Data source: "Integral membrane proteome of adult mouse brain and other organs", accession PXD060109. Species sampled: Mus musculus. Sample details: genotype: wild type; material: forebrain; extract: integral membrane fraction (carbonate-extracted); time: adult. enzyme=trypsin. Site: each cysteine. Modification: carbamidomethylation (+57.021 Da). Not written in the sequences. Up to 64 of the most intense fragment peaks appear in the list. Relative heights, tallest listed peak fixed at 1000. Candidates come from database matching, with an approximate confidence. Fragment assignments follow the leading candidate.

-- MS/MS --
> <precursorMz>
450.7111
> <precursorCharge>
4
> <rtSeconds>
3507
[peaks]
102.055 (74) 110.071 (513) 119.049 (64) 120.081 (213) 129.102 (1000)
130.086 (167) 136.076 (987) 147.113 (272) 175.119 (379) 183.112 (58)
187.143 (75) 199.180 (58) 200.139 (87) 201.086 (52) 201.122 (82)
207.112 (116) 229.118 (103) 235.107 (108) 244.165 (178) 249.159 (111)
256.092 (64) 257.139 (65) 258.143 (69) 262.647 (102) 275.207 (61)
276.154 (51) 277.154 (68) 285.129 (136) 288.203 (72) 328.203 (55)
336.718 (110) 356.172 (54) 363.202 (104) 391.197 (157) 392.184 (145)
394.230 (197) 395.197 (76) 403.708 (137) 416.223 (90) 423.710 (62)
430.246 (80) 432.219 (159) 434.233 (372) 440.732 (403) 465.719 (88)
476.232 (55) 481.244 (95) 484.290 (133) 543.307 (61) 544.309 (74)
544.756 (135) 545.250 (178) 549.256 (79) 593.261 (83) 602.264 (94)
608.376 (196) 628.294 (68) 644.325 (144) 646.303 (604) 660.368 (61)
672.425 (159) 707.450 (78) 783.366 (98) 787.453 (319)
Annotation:
| m/z | ion |
|---|---|
| 147.113 | y1+ +K |
| 276.154 | y2+ +E |
| 549.256 | y5+ +DTG |
| 646.303 | y6+ +P |
| 783.366 | y7+ +H |
| 392.184 | y7++ |
| 465.719 | y8++ +F |
| 544.756 | y10++ +SA |
| 602.264 | y11++ +D |
| 200.139 | b2+ +AK |
| 363.202 | b3+ +Y |
| 129.102 | y1-H2O+ |
| 130.086 | y1-NH3+ |
| 258.143 | y2-H2O+ |
| 628.294 | y6-H2O+ |
| 593.261 | y11-H2O++ |
| 183.112 | b2-NH3+ |
| 416.223 | b4-H2O+ |
| 207.112 | internal-YA-CO |
| 235.107 | internal-YA |
| 356.172 | internal-AFH |
| 102.055 | imm(E) |
| 110.071 | imm(H) |
| 120.081 | imm(F) |
| 136.076 | imm(Y) |
Suggested sequence: AKYAYDSAFHPDTGEK
Conf.: 0.99
Runners-up: none
Calculated monoisotopic mass: 1798.8162 Da | Error: -0.5 ppm | Backbone bonds with an ion: 10 of 15 | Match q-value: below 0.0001 | Source protein: Sideroflexin-1 (Sfxn1, Q99JR1) | Position in protein: 71-86 | Organism: Mus musculus | Measured neutral mass: 1798.815 Da